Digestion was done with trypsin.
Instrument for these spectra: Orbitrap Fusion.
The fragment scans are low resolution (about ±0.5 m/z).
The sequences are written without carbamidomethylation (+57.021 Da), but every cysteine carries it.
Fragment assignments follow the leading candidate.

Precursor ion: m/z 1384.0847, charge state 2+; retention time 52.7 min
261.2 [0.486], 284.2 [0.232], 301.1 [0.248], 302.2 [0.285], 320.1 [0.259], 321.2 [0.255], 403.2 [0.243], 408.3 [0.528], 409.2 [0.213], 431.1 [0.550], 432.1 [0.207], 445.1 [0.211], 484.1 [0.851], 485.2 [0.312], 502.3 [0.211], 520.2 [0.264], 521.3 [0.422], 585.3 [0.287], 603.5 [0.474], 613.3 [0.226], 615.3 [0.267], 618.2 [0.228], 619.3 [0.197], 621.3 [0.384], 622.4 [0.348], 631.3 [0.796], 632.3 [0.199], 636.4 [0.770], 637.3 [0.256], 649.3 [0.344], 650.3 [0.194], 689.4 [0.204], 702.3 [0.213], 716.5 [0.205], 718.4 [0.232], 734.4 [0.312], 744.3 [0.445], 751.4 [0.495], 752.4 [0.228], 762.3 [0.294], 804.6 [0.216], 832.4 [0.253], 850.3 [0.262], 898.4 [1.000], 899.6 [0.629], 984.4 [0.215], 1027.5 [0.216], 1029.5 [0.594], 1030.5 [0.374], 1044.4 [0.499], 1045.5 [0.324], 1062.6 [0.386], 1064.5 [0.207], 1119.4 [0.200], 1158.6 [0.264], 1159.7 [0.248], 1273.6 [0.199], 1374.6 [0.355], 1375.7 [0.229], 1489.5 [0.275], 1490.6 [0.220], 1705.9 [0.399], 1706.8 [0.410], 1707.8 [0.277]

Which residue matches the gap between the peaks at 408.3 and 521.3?
A residue mass of 113.1, that of leucine or isoleucine (L/I), matches the observed gap of 113.0.

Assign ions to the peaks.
[(261.2, "y2"), (302.2, "a3"), (408.3, "y3"), (445.1, "b4"), (484.1, "b5-H2O"), (485.2, "b5-H2O M+1"), (502.3, "b5"), (521.3, "y4"), (621.3, "a6"), (631.3, "b6-H2O"), (632.3, "b6-H2O M+1"), (636.4, "y5"), (637.3, "y5 M+1"), (649.3, "b6"), (734.4, "a7 or y6-NH3"), (744.3, "b7-H2O"), (751.4, "y6"), (752.4, "y6 M+1"), (762.3, "b7"), (832.4, "b8-NH3"), (898.4, "y7"), (899.6, "y7 M+1"), (1029.5, "y8"), (1030.5, "y8 M+1"), (1062.6, "b10"), (1158.6, "y9"), (1273.6, "y10"), (1374.6, "y11"), (1375.7, "y11 M+1"), (1489.5, "y12"), (1490.6, "y12 M+1"), (1705.9, "y14"), (1706.8, "y14 M+1")]

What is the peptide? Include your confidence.
EAEDGFLSNVSEDTDEMFDDLFNK (secure)

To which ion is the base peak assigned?
Peak m/z 898.4 -> y7: the last 7 residues (FDDLFNK), charge 1+.

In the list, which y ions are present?
y2, y3, y4, y5, y6, y7, y8, y9, y10, y11, y12 and y14.